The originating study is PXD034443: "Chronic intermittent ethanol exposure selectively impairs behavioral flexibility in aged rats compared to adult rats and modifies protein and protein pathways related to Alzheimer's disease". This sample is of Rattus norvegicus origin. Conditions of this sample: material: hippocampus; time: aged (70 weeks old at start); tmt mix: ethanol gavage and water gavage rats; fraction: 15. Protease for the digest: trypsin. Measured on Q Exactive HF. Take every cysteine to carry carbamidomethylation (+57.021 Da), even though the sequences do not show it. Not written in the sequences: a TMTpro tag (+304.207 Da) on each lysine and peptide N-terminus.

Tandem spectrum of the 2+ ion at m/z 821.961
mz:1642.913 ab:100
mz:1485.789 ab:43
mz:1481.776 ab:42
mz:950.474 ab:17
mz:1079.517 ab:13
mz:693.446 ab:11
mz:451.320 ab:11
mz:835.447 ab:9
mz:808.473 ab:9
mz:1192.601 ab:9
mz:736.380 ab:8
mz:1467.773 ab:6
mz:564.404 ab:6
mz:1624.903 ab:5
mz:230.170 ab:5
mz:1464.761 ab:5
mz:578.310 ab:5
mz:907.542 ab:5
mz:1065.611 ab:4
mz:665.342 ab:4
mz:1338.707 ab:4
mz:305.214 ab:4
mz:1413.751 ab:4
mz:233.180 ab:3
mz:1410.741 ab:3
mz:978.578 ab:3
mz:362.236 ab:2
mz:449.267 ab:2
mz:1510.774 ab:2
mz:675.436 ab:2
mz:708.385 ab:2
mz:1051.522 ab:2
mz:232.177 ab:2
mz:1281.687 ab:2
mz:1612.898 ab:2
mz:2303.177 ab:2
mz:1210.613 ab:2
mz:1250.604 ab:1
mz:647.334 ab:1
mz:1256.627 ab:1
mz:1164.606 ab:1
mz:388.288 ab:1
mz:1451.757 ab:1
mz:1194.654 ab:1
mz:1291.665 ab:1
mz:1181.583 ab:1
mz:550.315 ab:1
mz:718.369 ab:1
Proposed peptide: GSESAVDELK
Match confidence: 0.99
Also possible: none in contention
Chemical formula: C58[13C]14H121N13[15N]4O25
Calculated monoisotopic mass: 1641.9071 Da
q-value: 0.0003
Peak identities:
y(1) +K 451.320
y(2) +L 564.404
y(3) +E 693.446
y(4) +D 808.473
y(5) +V 907.542
y(6) +A 978.578
y(7) +S 1065.611
y(8) +E 1194.654
y(9) +S 1281.687
b(1) +G 362.236
b(2) +S 449.267
b(3) +E 578.310
b(4) +S 665.342
b(5) +A 736.380
b(6) +V 835.447
b(7) +D 950.474
b(8) +E 1079.517
b(9) +L 1192.601
y(3)-H2O 675.436
b(4)-H2O 647.334
b(5)-H2O 718.369
a(3) 550.315
a(5) 708.385
a(8) 1051.522
a(9) 1164.606
p 1642.913
intact tag 305.214